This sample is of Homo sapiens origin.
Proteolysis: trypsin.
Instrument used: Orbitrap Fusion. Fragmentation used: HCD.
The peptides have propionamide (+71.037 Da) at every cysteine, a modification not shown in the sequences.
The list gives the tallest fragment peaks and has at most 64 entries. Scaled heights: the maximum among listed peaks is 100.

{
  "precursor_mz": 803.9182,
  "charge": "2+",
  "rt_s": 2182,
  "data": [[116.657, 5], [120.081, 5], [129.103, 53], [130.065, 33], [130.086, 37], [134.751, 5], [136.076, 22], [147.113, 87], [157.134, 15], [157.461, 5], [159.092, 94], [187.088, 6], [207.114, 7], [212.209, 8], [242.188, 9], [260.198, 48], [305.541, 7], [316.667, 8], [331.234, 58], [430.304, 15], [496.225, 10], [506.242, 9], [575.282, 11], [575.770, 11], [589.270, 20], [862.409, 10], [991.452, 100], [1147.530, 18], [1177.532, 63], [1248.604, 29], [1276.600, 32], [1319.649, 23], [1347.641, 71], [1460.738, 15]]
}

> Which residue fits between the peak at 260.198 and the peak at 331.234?
The two peaks differ by 71.036; this matches alanine (A), residue mass 71.037.

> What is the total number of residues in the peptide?
It contains 13 residues.

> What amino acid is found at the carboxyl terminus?
Lysine [K].

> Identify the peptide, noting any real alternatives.
AYDRVEQEWVAIK
Confidence: very strong, 99%

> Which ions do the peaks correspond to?
129.103: y1-H2O
130.086: y1-NH3
136.076: immonium Y
147.113: y1
159.092: immonium W
207.114: a2
242.188: y2-H2O
260.198: y2
331.234: y3
430.304: y4
496.225: b8++
506.242: b4
589.270: b9++
862.409: b7
991.452: b8
1177.532: b9
1248.604: a10
1276.600: b10
1319.649: a11
1347.641: b11